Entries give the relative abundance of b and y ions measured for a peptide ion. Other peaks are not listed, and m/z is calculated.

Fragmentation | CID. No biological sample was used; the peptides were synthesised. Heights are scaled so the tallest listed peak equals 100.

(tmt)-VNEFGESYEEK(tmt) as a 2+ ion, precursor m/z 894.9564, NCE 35
329.239 31 b1
376.276 48 y1
442.732 3 y5++
443.282 26 b2
505.318 49 y2
572.324 78 b3
634.361 23 y3
673.819 2 y9++
719.393 46 b4
730.841 2 y10++
776.414 30 b5
797.424 28 y4
884.456 73 y5
905.457 49 b6
992.489 26 b7
1013.499 18 y6
1070.520 78 y7
1155.552 18 b8
1217.589 100 y8
1284.595 63 b9
1346.631 20 y9
1413.637 60 b10
1460.674 83 y10

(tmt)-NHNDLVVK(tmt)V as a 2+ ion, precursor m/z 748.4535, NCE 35
344.213 16 b1
461.751 2 b6++
475.344 32 y2
481.272 11 b2
574.413 32 y3
576.851 3 y8++
595.315 10 b3
673.481 20 y4
689.914 100 b8++
710.342 83 b4
786.565 75 y5
823.426 14 b5
901.592 13 y6
922.494 28 b6
1015.635 21 y7
1021.563 23 b7
1152.694 17 y8

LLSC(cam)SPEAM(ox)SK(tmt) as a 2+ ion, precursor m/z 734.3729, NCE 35
227.175 3 b2
314.207 5 b3
376.276 12 y1
454.241 34 y6++
463.308 27 y2
474.238 4 b4
497.757 10 y7++
561.270 11 b5
577.773 20 y8++
610.343 19 y3
621.289 89 y9++
658.323 2 b6
677.831 9 y10++
681.380 23 y4
787.365 4 b7
810.423 5 y5
858.403 5 b8
907.476 100 y6
994.508 28 y7
1005.438 7 b9
1092.470 3 b10
1154.538 3 y8
1241.570 6 y9

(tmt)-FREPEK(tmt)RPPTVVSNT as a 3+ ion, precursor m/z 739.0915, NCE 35
331.695 3 b3++
377.239 2 b1
444.742 6 b5++
533.340 6 b2
620.325 4 y6
623.371 12 b6++
662.382 18 b3
664.398 24 y10++
701.422 23 b7++
717.378 100 y7
728.920 7 y11++
759.435 2 b4
777.446 42 y12++
814.430 11 y8
841.967 5 y13++
888.478 9 b5
898.533 4 b11++
920.018 2 y14++
948.067 14 b12++
970.532 4 y9
991.583 9 b13++
1048.604 10 b14++
1327.790 2 y10

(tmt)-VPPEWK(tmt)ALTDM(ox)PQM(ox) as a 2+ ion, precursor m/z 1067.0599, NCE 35
329.239 16 b1
391.165 12 y3
426.291 1 b2
538.200 10 y4
633.884 4 b7++
652.387 9 b4
653.227 4 y5
690.426 8 b8++
740.950 5 b9++
741.370 4 y10++
754.275 2 y6
798.464 100 b10++
838.466 26 b5
854.418 1 y12++
867.359 9 y7
871.981 35 b11++
902.944 85 y13++
920.508 9 b12++
938.396 10 y8
984.537 50 b13++
1195.724 9 b6
1266.761 9 b7
1295.654 2 y9
1379.845 11 b8
1480.893 4 b9
1481.733 8 y10
1595.920 32 b10
1742.955 11 b11
1804.881 24 y13
1840.008 1 b12

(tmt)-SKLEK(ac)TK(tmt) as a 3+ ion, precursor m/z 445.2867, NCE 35
188.642 1 y1++
317.202 2 b1
324.218 41 y3++
344.216 16 b4++
376.276 42 y1
388.739 25 y4++
429.268 100 b5++
445.297 1 b2
477.323 71 y2
479.792 22 b6++
558.381 30 b3
647.429 17 y3
687.424 25 b4
776.472 5 y4

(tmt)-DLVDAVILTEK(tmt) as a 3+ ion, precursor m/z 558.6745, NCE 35
303.687 6 y3++
360.229 11 y4++
376.276 100 y1
416.771 8 y5++
458.281 11 b2
466.305 4 y6++
501.823 9 y7++
505.318 64 y2
606.366 74 y3
672.377 4 b4
719.450 17 y4
743.414 9 b5
832.534 2 y5
842.482 32 b6
955.566 21 b7
1068.650 2 b8

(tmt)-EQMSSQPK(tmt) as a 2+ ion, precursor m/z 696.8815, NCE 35
344.713 6 y4++
359.213 20 b1
376.276 20 y1
453.749 6 y6++
473.328 100 y2
487.271 38 b2
601.387 16 y3
618.312 19 b3
705.344 2 b4
775.451 27 y5
792.376 19 b5
906.492 34 y6
920.435 88 b6
1017.487 14 b7
1034.550 7 y7

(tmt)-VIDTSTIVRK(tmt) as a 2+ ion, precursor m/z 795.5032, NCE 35
329.239 19 b1
376.276 38 y1
442.323 13 b2
517.332 76 y7++
532.377 3 y2
557.350 96 b3
574.845 7 y8++
607.869 11 b9++
631.445 10 y3
658.397 13 b4
744.529 9 y4
745.429 19 b5
845.577 5 y5
846.477 8 b6
932.609 11 y6
959.561 7 b7
1033.657 100 y7
1058.630 8 b8
1148.684 19 y8
1214.731 29 b9
1261.768 41 y9

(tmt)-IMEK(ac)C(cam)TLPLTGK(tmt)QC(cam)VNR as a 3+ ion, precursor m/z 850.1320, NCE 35
289.162 2 y2
343.254 25 b1
387.225 14 b4++
388.230 3 y3
467.240 3 b5++
474.295 15 b2
517.292 7 y6++
517.764 2 b6++
545.803 11 y7++
548.261 7 y4
574.306 6 b7++
596.327 17 y8++
603.337 25 b3
622.833 6 b8++
652.869 3 y9++
676.320 14 y5
679.375 4 b9++
701.395 100 y10++
729.898 8 b10++
757.937 17 y11++
758.409 9 b11++
773.443 40 b4
808.461 21 y12++
888.477 19 y13++
933.474 18 b5
937.038 8 b12++
973.529 36 y14++
1001.068 5 b13++
1033.577 7 y6
1034.521 30 b6
1038.051 9 y15++
1081.083 11 b14++
1090.599 20 y7
1103.571 90 y16++
1130.617 15 b15++
1147.605 31 b7
1187.639 69 b16++
1191.647 13 y8
1244.658 9 b8
1304.731 3 y9
1357.742 8 b9
1401.783 48 y10
1458.790 4 b10
1514.867 5 y11
1515.811 2 b11
1615.915 3 y12
1775.946 1 y13